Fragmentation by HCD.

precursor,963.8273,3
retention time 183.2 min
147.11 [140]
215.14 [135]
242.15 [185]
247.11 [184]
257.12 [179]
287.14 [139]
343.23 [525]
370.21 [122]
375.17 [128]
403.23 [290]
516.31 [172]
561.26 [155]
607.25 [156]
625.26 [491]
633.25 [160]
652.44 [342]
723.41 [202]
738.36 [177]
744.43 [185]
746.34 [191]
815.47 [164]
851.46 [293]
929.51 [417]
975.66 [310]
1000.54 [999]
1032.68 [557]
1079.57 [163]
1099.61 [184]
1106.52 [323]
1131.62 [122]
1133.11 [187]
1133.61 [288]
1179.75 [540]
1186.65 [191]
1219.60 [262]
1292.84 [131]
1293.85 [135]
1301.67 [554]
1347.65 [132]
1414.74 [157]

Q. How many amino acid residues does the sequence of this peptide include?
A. It contains 28 residues.

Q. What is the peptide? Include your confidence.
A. VAGSYM[Oxidation]PPSTVLQQIDSVANADIINAAK
Confidence: 0.99

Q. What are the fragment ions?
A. 147.11 -> y1 | 242.15 -> int(LQ) | 257.12 -> int(QQ) | 370.21 -> int(LQQ) | 403.23 -> y4 | 516.31 -> y5 | 561.26 -> b6-CH4SO | 607.25 -> b6-H2O | 625.26 -> b6 | 744.43 -> y7 | 815.47 -> y8 | 929.51 -> y9 | 1000.54 -> y10 | 1099.61 -> y11 | 1106.52 -> b11 | 1133.11 -> y22²⁺ | 1133.61 -> y22²⁺ iso1 | 1186.65 -> y12 | 1219.60 -> b12 | 1301.67 -> y13 | 1347.65 -> b13 | 1414.74 -> y14